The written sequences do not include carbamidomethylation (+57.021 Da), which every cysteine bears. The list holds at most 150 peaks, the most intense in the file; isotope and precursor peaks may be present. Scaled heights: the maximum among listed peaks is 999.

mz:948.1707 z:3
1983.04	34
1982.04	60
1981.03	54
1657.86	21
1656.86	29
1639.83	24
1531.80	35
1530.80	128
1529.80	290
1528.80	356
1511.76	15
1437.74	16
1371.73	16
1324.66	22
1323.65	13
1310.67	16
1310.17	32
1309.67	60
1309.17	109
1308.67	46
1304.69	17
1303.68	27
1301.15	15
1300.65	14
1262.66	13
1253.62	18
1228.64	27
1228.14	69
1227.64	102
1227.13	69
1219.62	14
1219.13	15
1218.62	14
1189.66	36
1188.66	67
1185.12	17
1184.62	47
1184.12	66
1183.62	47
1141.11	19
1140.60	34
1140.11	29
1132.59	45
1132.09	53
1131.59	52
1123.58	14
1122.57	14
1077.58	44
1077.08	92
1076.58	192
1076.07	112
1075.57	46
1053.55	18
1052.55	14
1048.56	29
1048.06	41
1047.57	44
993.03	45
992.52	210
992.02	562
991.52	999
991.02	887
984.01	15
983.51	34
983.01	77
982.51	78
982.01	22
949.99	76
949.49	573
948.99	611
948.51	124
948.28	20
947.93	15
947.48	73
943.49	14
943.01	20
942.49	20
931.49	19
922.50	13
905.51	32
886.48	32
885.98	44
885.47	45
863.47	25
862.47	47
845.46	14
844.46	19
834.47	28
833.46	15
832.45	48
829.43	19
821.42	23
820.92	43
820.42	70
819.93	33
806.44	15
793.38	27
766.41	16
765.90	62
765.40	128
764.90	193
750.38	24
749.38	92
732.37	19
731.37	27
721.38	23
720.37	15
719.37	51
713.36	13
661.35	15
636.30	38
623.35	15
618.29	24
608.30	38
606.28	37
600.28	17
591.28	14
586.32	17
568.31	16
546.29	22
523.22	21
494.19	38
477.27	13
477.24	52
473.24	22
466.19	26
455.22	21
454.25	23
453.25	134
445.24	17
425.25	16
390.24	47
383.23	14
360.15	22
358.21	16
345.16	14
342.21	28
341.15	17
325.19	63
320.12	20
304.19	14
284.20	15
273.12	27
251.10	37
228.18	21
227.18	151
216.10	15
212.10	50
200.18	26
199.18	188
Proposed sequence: LIYSSQGIPNLQPQDLKDILESSQR (near certain)
Calculated monoisotopic mass: 2841.4872 Da
Mass error: +1.1 ppm
Bond coverage: 18 of 24
Protein match: Activator of photopigment and puc expression (slr1694, P74295)
Taxon: Synechocystis sp.
Residues whose order the peaks leave open: P13-Q14, K17-D18, S22-R25
Identified fragments: 477.24: y4+; 606.28: y5+; 719.37: y6+; 832.45: y7+; 1075.57: y9+; 1188.66: y10+; 1303.68: y11+; 1528.80: y13+; 764.90: y13++; 1656.86: y14+; 885.47: y15++; 942.49: y16++; 1981.03: y17+; 991.02: y17++; 1047.57: y18++; 1076.07: y19++; 1140.11: y20++; 1308.67: y23++; 227.18: b2+; 390.24: b3+; 477.27: b4+; 749.38: b7+; 862.47: b8+; 586.32: y10-NH3++; 1511.76: y13-NH3+; 1639.83: y14-NH3+; 819.93: y14-H2O++; 820.42: y14-NH3++; 982.01: y17-H2O++; 982.51: y17-NH3++; 1131.59: y20-NH3++; 546.29: b5-H2O+; 731.37: b7-H2O+; 844.46: b8-H2O+; 199.18: a2+; 721.38: a7+; 834.47: a8+; 212.10: PN internal; 216.10: SQ internal; 251.10: YS internal; 273.12: SQG internal; 325.19: IPN internal; 341.15: PQD internal; 360.15: SSQG internal; 453.25: PNLQ internal; 466.19: YSSQ internal; 200.18: a2+ isotope; 228.18: b2+ isotope; 720.37: y6+ isotope; 750.38: b7+ isotope; 765.40: y13++ isotope; 765.90: y13++ 2nd isotope; 766.41: y13++ 3rd isotope; 820.92: y14-NH3++ isotope; 821.42: y14-NH3++ 2nd isotope; 833.46: y7+ isotope; 845.46: b8-H2O+ isotope; 863.47: b8+ isotope; 885.98: y15++ isotope; 886.48: y15++ 2nd isotope; 983.01: y17-NH3++ isotope; 983.51: y17-NH3++ 2nd isotope; 984.01: y17-NH3++ 3rd isotope; 991.52: y17++ isotope; 992.02: y17++ 2nd isotope; 992.52: y17++ 3rd isotope; 1048.06: y18++ isotope; 1048.56: y18++ 2nd isotope; 1076.58: y19++ isotope; 1077.08: y19++ 2nd isotope; 1077.58: y19++ 3rd isotope; 1132.09: y20-NH3++ isotope; 1132.59: y20-NH3++ 2nd isotope; 1140.60: y20++ isotope; 1141.11: y20++ 2nd isotope; 1189.66: y10+ isotope; 1304.69: y11+ isotope; 1309.17: y23++ isotope; 1309.67: y23++ 2nd isotope; 1310.17: y23++ 3rd isotope; 1529.80: y13+ isotope; 1530.80: y13+ 2nd isotope; 1531.80: y13+ 3rd isotope; 1657.86: y14+ isotope; 1982.04: y17+ isotope; 1983.04: y17+ 2nd isotope

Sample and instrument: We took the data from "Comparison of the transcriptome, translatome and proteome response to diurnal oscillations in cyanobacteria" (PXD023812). Sample source (organism): Synechocystis sp. PCC 6803 substr. GT-I. Sample details: strain: PCC 6803 substrain GT-I; material: cells; medium: BG-11; setting: turbidostat photobioreactor, artificial day-night light regime, 7% CO2. The digestion used trypsin. Fragmentation was carried out by HCD, with Q Exactive HF as the instrument.